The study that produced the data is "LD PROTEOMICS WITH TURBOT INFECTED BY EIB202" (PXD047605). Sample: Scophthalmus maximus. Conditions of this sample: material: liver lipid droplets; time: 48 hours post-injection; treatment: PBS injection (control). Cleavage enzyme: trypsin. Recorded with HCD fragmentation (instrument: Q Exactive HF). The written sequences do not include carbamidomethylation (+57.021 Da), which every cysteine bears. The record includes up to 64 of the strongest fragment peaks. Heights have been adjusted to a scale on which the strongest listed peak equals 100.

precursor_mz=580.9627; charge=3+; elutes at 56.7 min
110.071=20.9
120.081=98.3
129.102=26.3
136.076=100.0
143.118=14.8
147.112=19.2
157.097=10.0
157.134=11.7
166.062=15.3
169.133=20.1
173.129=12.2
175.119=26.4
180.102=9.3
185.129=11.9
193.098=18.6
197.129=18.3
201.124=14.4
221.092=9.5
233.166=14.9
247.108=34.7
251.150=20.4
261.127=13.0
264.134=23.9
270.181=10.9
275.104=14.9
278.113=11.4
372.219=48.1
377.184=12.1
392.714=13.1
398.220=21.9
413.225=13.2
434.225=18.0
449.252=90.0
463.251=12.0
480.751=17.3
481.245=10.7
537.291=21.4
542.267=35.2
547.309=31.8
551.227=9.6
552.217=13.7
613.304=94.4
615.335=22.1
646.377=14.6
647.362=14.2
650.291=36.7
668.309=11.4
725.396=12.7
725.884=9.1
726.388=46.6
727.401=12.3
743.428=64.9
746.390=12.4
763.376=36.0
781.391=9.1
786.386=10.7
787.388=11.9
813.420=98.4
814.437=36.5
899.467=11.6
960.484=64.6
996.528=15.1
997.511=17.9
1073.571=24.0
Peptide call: QYGYGVLFSLAETHR (confident)
Modifications: none | Precursor error: +1.8 ppm | Matched intensity: 59% | Cleavages seen: 9 of 14 | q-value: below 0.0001 | Measured neutral mass: 1739.866 Da | Order not shown by the fragments: Q1-Y4, G5-V6, T13-H14
Fragment ions:
- 110.071: imm H
- 120.081: imm F
- 129.102: internal-GV-28
- 136.076: imm Y
- 157.097: internal-GV
- 157.134: internal-LA-28
- 173.129: internal-SL-28
- 175.119: y1
- 185.129: internal-LA
- 193.098: internal-YG-28
- 201.124: internal-SL
- 221.092: internal-YG
- 264.134: a2
- 270.181: internal-GVL
- 275.104: b2-17
- 278.113: internal-GYG
- 377.184: internal-GYGV
- 413.225: y3
- 480.751: y8^2+
- 537.291: y9^2+
- 542.267: y4
- 551.227: b5-18
- 613.304: y5
- 615.335: y11^2+
- 650.291: b6-18
- 668.309: b6
- 726.388: y6
- 763.376: b7-18
- 781.391: b7
- 813.420: y7
- 960.484: y8
- 1073.571: y9